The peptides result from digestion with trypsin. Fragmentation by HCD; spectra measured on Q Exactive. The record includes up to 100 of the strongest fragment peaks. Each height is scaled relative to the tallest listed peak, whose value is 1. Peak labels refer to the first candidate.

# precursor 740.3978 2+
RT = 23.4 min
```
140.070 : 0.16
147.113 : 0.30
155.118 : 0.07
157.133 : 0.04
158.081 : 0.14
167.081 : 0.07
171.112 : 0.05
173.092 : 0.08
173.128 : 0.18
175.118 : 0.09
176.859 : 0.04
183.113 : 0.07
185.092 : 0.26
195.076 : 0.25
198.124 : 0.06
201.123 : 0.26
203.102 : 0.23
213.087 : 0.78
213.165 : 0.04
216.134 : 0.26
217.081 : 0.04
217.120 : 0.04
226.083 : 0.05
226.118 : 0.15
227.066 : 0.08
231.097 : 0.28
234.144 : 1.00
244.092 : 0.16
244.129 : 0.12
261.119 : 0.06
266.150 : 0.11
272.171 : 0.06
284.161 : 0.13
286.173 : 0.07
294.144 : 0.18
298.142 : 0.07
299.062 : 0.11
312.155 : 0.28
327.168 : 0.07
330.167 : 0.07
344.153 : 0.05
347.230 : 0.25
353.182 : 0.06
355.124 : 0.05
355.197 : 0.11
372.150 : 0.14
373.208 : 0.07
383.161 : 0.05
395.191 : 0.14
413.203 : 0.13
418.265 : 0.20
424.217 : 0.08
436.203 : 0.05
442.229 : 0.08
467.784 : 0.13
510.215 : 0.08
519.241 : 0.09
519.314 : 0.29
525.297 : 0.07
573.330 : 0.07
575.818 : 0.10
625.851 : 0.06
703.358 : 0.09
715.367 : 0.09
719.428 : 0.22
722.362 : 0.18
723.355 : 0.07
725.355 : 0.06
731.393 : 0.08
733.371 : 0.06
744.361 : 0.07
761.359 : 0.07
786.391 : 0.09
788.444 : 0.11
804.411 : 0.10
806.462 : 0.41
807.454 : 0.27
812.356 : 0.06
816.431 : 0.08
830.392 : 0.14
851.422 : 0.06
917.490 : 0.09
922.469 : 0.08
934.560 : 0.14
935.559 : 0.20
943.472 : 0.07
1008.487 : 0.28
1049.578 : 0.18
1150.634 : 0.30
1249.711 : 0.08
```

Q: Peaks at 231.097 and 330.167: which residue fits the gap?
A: The match is valine (V): gap 99.070, residue mass 99.068.

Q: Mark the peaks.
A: 147.113 [y1] | 173.092 [internal TA] | 173.128 [internal TV-CO] | 183.113 [internal TV-H2O] | 201.123 [internal TV] | 203.102 [a2] | 213.087 [b2-H2O] | 216.134 [y2-H2O] | 217.081 [internal TD] | 217.120 [y2-NH3] | 231.097 [b2] | 234.144 [y2] | 244.129 [internal DK] | 312.155 [b3-H2O] | 330.167 [b3] | 347.230 [y3] | 373.208 [internal SITA] | 413.203 [b4-H2O] | 418.265 [y4] | 467.784 [y9²⁺] | 519.314 [y5] | 525.297 [y10²⁺] | 575.818 [y11²⁺] | 719.428 [y7] | 731.393 [precursor-H2O²⁺] | 733.371 [a7] | 761.359 [b7] | 788.444 [y8-H2O] | 806.462 [y8] | 830.392 [b8-H2O] | 934.560 [y9] | 943.472 [b9-H2O] | 1049.578 [y10] | 1150.634 [y11] | 1249.711 [y12]

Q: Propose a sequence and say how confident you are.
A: ETVTDKSSITALSK
Assignment confidence: 0.99

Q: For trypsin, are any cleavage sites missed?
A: 1 altogether: after K6.

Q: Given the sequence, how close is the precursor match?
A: Error -1.2 ppm vs. calculated m/z 740.3987.

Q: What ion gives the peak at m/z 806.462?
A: The m/z 806.462 peak is y8, meaning the last 8 residues (SSITALSK), charge 1+.

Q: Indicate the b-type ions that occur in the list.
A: b2, b3 and b7.